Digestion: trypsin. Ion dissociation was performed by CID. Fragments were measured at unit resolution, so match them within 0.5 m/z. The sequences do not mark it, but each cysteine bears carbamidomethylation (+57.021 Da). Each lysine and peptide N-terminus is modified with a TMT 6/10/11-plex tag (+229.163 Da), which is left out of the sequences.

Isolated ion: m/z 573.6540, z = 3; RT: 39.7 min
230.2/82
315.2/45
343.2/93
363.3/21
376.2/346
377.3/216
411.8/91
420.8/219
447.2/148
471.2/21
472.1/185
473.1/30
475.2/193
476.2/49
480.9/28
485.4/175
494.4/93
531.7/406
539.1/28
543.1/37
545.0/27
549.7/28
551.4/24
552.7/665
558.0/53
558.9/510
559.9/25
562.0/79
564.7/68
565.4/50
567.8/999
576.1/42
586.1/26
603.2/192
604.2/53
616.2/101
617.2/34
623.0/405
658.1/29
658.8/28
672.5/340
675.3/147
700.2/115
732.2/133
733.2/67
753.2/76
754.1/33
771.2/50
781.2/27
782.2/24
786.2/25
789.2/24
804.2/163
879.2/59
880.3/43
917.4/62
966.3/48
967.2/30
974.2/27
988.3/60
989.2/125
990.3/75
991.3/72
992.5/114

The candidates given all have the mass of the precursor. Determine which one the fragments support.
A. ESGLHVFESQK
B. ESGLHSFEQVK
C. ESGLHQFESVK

B (ESGLHSFEQVK). Match counts for b and y ions: 8 for A, 15 for B and 10 for C.

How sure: high
Explained peaks: y1 at 376.2 | y2 at 475.2 | y3 at 603.2 | y4 at 732.2 | y7 2+ at 552.7 | b4 at 616.2 | b5 at 753.2 | b6 2+ at 420.8 | b7 2+ at 494.4 | b8 2+ at 558.9 | b9 2+ at 623.0 | b10 2+ at 672.5 | b6-H2O 2+ at 411.8 | b7-H2O 2+ at 485.4 | p-H2O 3+ at 567.8 | y2 isotope at 476.2 | y3 isotope at 604.2 | b4 isotope at 617.2 | y4 isotope at 733.2 | b5 isotope at 754.1